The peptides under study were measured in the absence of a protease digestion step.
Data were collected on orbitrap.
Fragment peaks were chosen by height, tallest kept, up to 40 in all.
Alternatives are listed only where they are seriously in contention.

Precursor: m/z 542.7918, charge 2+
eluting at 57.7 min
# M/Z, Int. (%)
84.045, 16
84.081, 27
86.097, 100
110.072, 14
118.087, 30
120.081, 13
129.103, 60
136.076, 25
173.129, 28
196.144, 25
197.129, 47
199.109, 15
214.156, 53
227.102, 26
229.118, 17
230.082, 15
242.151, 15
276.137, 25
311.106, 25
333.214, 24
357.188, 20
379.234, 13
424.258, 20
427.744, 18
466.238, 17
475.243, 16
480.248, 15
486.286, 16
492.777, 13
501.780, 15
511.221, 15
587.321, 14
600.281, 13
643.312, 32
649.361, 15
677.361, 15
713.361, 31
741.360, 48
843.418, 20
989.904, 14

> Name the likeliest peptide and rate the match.
QLSLYM[+15.9949]KSV
Estimated confidence: 0.99
Other candidates: nothing close

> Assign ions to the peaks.
Q-NH3 immonium (84.05), K-NH3 immonium (84.08), L/I immonium (86.10), y1 (118.09), Y immonium (136.08), a2 (214.16), b2 (242.15), y3 (333.21), b4-H2O (424.26), b8-H2O 2+ (475.24), y4 (480.25), internal-SLYM[+15.9949] (511.22), b5-H2O (587.32), y5 (643.31), y7 (843.42)

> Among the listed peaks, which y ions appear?
y1, y3, y4, y5 and y7.

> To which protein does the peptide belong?
Scavenger receptor class B member 1 (SCARB1, Q8WTV0), residues 389 to 397.